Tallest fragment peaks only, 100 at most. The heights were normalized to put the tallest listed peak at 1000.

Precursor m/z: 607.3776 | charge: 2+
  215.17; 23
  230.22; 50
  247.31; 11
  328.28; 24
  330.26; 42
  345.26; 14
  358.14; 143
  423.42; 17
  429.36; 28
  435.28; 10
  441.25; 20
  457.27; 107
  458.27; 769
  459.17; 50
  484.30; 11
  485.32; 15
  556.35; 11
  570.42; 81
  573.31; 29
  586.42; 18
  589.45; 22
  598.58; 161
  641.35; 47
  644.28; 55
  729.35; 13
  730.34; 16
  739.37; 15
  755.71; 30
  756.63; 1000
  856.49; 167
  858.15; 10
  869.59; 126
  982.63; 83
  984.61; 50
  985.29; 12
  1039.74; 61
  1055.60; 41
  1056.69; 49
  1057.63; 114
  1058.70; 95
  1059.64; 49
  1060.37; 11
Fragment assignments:
458.27,y4
573.31,y5 +D
644.28,y6 +A
856.49,y8 +VL
358.14,b1 +[TMT6plex]-Q
457.27,b2 +V
570.42,b3 +L
641.35,b4 +A
756.63,b5 +D
869.59,b6 +L
982.63,b7 +L
1039.74,b8 +G
215.17,y2-17
328.28,y3-17
330.26,a1
429.36,a2
598.58,p-18^2+
459.17,y4 isotope
Peptide call: [TMT6plex]-QVLADLLGR (0.99)
Modifications: a TMT 6/10/11-plex tag on the N-terminus
Chemical formula: C51[13C]4H97N14[15N]O15
Precursor error: +1.1 ppm
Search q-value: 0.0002
From protein: Ribosomal protein L19 (PAPYR_10548, A0ABQ8U7J0)
Protein positions: 955-963
Taxon: Paratrimastix pyriformis
Order not fixed by the main ion series: none

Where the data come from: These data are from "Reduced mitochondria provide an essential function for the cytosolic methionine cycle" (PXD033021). The biological source of the sample is Paratrimastix pyriformis. The sample: material: cells; tmt channels: differential centrifugation subcellular fractions (LOPIT). Enzyme used for proteolysis: trypsin. Note that the data were acquired on Orbitrap Fusion with CID fragmentation. Fragment m/z values are accurate only to about 0.5.